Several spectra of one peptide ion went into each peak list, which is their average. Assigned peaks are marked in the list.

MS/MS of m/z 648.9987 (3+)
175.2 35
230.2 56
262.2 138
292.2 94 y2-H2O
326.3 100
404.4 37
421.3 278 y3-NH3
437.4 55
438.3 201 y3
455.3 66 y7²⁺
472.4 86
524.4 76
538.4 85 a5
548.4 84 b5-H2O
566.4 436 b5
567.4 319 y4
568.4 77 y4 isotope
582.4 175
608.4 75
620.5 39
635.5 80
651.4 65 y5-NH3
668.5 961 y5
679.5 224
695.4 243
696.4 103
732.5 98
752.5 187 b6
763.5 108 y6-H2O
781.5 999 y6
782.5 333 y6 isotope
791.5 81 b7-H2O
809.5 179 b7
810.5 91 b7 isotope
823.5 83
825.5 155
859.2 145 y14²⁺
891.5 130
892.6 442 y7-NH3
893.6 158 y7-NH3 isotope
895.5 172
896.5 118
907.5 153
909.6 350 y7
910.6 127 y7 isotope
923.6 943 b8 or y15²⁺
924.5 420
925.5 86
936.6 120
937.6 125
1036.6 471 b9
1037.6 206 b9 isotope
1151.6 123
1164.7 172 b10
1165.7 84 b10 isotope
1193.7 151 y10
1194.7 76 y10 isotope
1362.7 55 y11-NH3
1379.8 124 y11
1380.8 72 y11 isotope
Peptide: VEISHWGNIQITEQYK
Est. probability: 99%
Next best: none
Modified residues: none; Theoretical neutral mass: 1943.9741 Da; Intensity explained: 71%

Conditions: The sample originates from Zea mays. Method used for fragmentation: HCD. Fragment m/z values are accurate only to about 0.5.